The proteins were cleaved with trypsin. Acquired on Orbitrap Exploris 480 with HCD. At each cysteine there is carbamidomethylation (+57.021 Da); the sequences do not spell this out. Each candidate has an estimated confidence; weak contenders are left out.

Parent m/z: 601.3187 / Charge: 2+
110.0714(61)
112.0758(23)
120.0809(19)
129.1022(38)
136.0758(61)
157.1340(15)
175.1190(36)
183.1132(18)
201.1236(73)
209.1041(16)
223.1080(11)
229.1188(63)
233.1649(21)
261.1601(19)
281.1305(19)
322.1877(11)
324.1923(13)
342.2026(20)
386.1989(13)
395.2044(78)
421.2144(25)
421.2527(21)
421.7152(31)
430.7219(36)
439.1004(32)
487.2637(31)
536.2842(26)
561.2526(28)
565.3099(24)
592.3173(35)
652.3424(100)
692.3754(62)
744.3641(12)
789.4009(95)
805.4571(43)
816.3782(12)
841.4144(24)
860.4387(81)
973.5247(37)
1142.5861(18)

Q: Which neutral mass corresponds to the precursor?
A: 1200.623 Da, which is the difference m/z − 1.00728 multiplied by 2.

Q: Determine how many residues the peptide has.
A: 10 residues long.

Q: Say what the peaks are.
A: 175.1190 = y(1) | 565.3099 = y(4) | 652.3424 = y(5) | 789.4009 = y(6) | 395.2044 = y(6)^2 | 860.4387 = y(7) | 430.7219 = y(7)^2 | 973.5247 = y(8) | 487.2637 = y(8)^2 | 229.1188 = b(2) | 342.2026 = b(3) | 386.1989 = y(6)-18^2 | 421.7152 = y(7)-18^2 | 324.1923 = b(3)-18 | 201.1236 = a(2) | 592.3173 = p-18^2 | 209.1041 = int(AH) | 322.1877 = int(LAH) | 110.0714 = Imm-H | 136.0758 = Imm-Y

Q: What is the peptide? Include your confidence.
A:
  EVLAHSYNLR, 99%

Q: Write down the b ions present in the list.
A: b2 and b3.

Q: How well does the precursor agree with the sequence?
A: That is an error of -1.9 ppm, since the calculated m/z is 601.3198.

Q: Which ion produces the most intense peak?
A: The ion observed at m/z 652.3424 is y(5). It represents the last 5 residues (SYNLR), charge 1+.